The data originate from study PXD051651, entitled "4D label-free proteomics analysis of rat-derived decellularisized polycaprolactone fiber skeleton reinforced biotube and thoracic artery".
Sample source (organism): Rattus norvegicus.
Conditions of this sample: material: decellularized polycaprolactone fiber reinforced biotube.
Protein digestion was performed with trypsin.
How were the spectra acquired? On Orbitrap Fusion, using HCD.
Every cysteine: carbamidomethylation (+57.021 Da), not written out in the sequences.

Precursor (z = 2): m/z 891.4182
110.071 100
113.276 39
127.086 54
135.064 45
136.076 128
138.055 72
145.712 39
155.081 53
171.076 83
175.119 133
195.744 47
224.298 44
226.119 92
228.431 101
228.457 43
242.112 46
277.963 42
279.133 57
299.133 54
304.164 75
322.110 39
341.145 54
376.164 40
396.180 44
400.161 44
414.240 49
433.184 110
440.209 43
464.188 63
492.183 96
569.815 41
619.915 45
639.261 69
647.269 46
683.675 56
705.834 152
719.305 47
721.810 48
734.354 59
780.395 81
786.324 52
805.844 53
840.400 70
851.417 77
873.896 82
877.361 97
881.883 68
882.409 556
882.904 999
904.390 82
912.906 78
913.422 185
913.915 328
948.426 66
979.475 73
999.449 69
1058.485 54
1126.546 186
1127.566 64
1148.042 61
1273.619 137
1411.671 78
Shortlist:
1. QQDHFFQAAYLEER: 99%
Molecular formula: C80H112N22O25
Mass error: +2.8 ppm
Bonds covered: 8 of 13
Protein match: Pleckstrin (Plek, Q4KM33)
Protein positions: 76-89
Neutral mass: 1780.822 Da
Ion assignments:
- 110.071: imm H
- 136.076: imm Y
- 175.119: y1
- 304.164: y2
- 400.161: int(DHF)
- 492.183: b4-NH3
- 639.261: b5-NH3
- 705.834: y11++
- 780.395: y6
- 786.324: b6-NH3
- 851.417: y7
- 882.409: p-H2O++
- 882.904: p-NH3++
- 979.475: y8
- 1126.546: y9
- 1273.619: y10